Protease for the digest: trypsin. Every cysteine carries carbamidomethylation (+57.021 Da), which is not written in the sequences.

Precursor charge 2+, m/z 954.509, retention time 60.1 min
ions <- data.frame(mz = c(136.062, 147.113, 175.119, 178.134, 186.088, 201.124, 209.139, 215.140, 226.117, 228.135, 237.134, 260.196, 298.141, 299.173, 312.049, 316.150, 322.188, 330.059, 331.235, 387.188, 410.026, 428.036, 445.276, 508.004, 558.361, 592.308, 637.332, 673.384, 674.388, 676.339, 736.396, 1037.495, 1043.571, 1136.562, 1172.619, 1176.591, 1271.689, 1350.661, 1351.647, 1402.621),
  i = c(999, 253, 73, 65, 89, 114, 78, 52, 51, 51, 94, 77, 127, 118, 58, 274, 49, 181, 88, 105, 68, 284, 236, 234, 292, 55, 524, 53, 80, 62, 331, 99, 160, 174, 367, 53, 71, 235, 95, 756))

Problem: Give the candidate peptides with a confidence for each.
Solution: LSDLAHVEGDVVDLNALK
Match confidence: confident

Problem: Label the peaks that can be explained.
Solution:
637.332,b6+
1172.619,y11+
736.396,b7+
558.361,y5+
316.150,b3+
147.113,y1+
445.276,y4+
1350.661,b13+
1136.562,b11+
1043.571,y10+
298.141,b3-H2O+
299.173,int LNA
201.124,b2+
387.188,int SDLA
1037.495,b10+
237.134,int HV
186.088,int NA
331.235,y3+
209.139,int HV-CO
260.196,y2+
1271.689,y12+
673.384,y6+
228.135,int LN
322.188,int LAH

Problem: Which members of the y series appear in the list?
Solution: y1, y2, y3, y4, y5, y6, y10, y11 and y12.

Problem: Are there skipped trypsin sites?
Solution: None were missed.